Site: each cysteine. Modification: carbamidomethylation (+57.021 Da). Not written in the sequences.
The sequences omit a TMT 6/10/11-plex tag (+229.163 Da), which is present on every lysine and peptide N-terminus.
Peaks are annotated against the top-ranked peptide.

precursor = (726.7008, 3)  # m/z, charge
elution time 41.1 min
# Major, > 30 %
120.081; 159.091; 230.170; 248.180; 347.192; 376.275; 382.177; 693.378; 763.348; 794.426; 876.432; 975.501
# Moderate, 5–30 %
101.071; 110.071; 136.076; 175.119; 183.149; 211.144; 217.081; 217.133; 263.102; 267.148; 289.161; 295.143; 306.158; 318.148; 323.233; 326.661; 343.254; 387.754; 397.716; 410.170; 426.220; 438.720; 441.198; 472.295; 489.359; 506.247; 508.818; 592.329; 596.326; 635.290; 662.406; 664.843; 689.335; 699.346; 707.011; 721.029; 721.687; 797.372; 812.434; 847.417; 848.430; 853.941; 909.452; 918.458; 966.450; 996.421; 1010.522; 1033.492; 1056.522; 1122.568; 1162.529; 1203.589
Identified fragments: 175.119 is y1, 289.161 is y2, 426.220 is y3, 596.326 is y5, 693.378 is y6, 347.192 is y6(2+), 794.426 is y7, 397.716 is y7(2+), 909.452 is y8, 1056.522 is y9, 1203.589 is y10, 506.247 is b2, 635.290 is b3, 763.348 is b4, 876.432 is b5, 975.501 is b6, 1122.568 is b7, 699.346 is b4-64, 812.434 is b5-64, 721.029 is prec-17(3+), 217.081 is int. DT, 263.102 is int. FD, 267.148 is int. FF-28, 295.143 is int. FF, 410.170 is int. FFD, 101.071 is Imm-Q, 110.071 is Imm-H, 120.081 is Imm-F, 230.170 is whole tag
Peptide matches: {"EM(ox)EQLVFFDTPGLHNR": "near certain"}
Modifications: oxidation on M2 | Monoisotopic mass: 2177.0778 Da | Matched intensity: 55% | Source protein: GTPase Era (era, A0A6P1ZP37) | Taxon: Oceanidesulfovibrio marinus | Measured neutral mass: 2177.081 Da

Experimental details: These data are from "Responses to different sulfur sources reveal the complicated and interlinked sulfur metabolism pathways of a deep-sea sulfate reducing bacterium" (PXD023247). Sample from Oceanidesulfovibrio marinus. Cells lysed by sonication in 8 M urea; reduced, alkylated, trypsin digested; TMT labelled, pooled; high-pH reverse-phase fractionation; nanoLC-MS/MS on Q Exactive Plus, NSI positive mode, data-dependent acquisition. The peptides come from proteins digested with trypsin. Measured on Q Exactive Plus (HCD).